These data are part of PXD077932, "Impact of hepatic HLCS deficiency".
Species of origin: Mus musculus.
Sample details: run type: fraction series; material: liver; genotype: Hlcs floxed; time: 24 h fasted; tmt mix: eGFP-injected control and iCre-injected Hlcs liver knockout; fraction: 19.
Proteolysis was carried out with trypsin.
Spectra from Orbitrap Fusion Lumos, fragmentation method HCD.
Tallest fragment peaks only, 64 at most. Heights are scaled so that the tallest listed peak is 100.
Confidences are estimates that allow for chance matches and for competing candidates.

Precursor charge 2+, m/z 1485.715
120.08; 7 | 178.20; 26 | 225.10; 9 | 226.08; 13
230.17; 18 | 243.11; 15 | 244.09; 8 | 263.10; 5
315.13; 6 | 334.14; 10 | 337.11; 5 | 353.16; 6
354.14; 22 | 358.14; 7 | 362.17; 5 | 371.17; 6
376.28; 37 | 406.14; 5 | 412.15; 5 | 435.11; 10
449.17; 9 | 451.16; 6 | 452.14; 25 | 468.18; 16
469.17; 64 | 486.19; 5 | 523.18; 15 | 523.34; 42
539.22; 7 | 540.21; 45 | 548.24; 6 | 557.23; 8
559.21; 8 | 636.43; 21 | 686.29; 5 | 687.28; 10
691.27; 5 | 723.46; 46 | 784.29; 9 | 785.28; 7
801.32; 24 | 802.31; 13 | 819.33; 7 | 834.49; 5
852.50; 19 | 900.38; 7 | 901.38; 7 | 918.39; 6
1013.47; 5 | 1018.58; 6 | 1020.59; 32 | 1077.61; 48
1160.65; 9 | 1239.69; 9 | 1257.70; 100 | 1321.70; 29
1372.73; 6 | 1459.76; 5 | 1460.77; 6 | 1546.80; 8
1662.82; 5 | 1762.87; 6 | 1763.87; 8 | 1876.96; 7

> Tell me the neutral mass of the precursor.
Using (m/z − 1.00728) × 2, the mass is 2969.415 Da.

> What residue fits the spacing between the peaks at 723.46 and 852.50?
The match is glutamate (E): gap 129.04, residue mass 129.04.

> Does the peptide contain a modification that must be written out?
Yes, the peptide bears oxidation on M17 and a TMT 6/10/11-plex tag on K25.

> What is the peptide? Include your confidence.
QNQDAFDVIITDSSDPM[Oxidation]GPAESLFK[TMT6plex], 0.98

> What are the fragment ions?
  376.28 y1+
  523.34 y2+
  636.43 y3+
  723.46 y4+
  852.50 y5+
  1020.59 y7+
  1077.61 y8+
  1321.70 y10+
  243.11 b2+
  371.17 b3+
  486.19 b4+
  557.23 b5+
  819.33 b7+
  918.39 b8+
  834.49 y5-H2O+
  1160.65 y9-CH4SO+
  1257.70 y10-CH4SO+
  1372.73 y11-CH4SO+
  1459.76 y12-CH4SO+
  1546.80 y13-CH4SO+
  1762.87 y15-CH4SO+
  225.10 b2-H2O+
  226.08 b2-NH3+
  353.16 b3-H2O+
  354.14 b3-NH3+
  468.18 b4-H2O+
  469.17 b4-NH3+
  539.22 b5-H2O+
  540.21 b5-NH3+
  686.29 b6-H2O+
  687.28 b6-NH3+
  801.32 b7-H2O+
  900.38 b8-H2O+
  901.38 b8-NH3+
  1013.47 b9-H2O+
  244.09 internal QD
  263.10 internal FD
  315.13 internal QDA
  334.14 internal DAF
  358.14 internal NQD
  362.17 internal FDV
  449.17 internal DAFD
  120.08 immonium F
  230.17 intact tag
  1460.77 y12-CH4SO+ iso1
  1763.87 y15-CH4SO+ iso1

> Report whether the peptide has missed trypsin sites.
No missed sites.

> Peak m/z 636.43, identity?
Peak m/z 636.43 -> y3+: the last 3 residues (LFK), charge 1+.

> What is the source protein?
Spermidine synthase (Srm, Q64674), residues 162 to 186.

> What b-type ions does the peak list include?
b2, b3, b4, b5, b7 and b8.